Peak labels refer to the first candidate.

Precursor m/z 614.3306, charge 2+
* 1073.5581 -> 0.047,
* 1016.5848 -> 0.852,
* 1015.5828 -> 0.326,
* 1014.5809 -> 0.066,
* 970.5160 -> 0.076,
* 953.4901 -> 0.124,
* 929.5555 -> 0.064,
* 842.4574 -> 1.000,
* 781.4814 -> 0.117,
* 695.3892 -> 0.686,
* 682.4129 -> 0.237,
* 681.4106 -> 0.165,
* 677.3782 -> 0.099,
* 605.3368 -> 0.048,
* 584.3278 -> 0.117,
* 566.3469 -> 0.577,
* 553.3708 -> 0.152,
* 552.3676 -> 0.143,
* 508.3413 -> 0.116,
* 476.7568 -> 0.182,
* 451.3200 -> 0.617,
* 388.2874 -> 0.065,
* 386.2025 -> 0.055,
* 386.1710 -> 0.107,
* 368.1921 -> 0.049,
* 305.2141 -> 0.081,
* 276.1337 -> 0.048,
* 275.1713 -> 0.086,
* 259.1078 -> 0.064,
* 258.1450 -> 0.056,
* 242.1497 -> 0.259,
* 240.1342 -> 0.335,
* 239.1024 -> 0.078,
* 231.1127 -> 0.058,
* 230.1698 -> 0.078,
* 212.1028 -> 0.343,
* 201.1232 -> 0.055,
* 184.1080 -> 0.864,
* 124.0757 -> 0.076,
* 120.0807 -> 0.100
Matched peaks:
mz,ion
451.3200,y1+
566.3469,y2+
695.3892,y3+
842.4574,y4+
970.5160,y5+
258.1450,b3+
386.2025,b4+
677.3782,y3-H2O+
953.4901,y5-NH3+
476.7568,y5-H2O++
240.1342,b3-H2O+
368.1921,b4-H2O+
201.1232,int SL
242.1497,int LQ
276.1337,int QF
120.0807,imm F
305.2141,tag ion
Assignment: GSLQFEDK[TMTpro] 99%
Theoretical neutral mass: 1226.6468 Da
Precursor mass error: -0.1 ppm
Bonds covered: 5 of 7
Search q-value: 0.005
Precursor neutral mass: 1226.647 Da

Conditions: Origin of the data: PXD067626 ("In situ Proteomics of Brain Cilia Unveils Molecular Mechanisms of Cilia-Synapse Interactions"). The sample material stems from Mus musculus. Experimental condition: extract: streptavidin-enriched biotinylated proteins; fraction: fraction 4. Enzymatic digestion was performed using trypsin. Fragment ions were generated by HCD.